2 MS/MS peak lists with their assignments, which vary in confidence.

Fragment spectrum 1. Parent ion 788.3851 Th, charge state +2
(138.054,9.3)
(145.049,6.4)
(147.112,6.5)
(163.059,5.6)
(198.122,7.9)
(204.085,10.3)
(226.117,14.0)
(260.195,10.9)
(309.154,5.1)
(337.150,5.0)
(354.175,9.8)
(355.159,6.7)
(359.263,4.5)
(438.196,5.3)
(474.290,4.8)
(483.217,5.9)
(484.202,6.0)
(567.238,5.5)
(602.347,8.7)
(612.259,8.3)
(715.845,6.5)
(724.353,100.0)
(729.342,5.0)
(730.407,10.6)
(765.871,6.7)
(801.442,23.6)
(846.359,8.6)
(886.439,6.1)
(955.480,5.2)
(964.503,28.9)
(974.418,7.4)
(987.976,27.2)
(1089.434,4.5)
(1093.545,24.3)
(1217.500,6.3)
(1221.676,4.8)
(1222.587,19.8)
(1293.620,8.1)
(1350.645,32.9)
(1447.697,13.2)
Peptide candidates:
* [+57.0215]-APGAEEYAQQDVLK (confidence 0.80)
Neutral mass: 1574.756 Da
Peak assignments: {"y1": 147.112, "y2": 260.195, "y3": 359.263, "y4": 474.290, "y5": 602.347, "y6": 730.407, "y7": 801.442, "y8": 964.503, "y9": 1093.545, "y10": 1222.587, "y11": 1293.620, "y12": 1350.645, "y13": 1447.697, "y13(2+)": 724.353, "b2": 226.117, "b4": 354.175, "b5": 483.217, "b6": 612.259, "b8": 846.359, "b9": 974.418, "b11": 1217.500, "y13-NH3(2+)": 715.845, "a2": 198.122, "internal PGAE": 355.159, "internal PGAEE": 484.202}

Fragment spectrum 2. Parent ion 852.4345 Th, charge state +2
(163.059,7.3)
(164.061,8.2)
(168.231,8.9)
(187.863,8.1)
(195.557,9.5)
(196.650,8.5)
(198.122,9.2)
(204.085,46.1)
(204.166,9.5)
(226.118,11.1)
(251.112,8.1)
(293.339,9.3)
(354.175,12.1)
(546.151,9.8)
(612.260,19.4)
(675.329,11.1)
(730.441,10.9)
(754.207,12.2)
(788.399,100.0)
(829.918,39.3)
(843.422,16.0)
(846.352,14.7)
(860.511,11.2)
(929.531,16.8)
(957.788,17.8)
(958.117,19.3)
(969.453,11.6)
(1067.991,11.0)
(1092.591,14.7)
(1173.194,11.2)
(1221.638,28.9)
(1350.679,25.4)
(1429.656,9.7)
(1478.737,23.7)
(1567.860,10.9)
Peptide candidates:
* [+57.0215]-APGAEEYAQQDVLKK (confidence 0.85)
PTMs: carbamidomethylation on the N-terminus; Calculated monoisotopic mass: 1702.8526 Da; Cleavages seen: 9 of 14; From protein: 2',3'-cyclic-nucleotide 3'-phosphodiesterase (CNP, P09543); Protein positions: 262-276; Protein's organism: Homo sapiens; Neutral mass: 1702.854 Da; Residues whose order the peaks leave open: G3-A4, Q10-L13
Peak assignments: {"y6": 730.441, "y8": 929.531, "y9": 1092.591, "y10": 1221.638, "y11": 1350.679, "y13": 1478.737, "y14(2+)": 788.399, "b2": 226.118, "b4": 354.175, "b6": 612.260, "b8": 846.352, "b13": 1429.656, "a2": 198.122, "prec-H2O(2+)": 843.422}

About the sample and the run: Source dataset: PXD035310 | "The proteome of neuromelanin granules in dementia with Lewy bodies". organism=Homo sapiens. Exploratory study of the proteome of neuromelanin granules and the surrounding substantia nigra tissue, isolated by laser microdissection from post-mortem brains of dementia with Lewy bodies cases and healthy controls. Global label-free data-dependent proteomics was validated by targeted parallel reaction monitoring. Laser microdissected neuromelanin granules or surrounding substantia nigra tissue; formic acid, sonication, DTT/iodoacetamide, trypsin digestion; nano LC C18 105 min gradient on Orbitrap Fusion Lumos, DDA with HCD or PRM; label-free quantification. The proteins were cleaved with trypsin. Mass spectrometer Orbitrap Fusion Lumos, fragmentation HCD.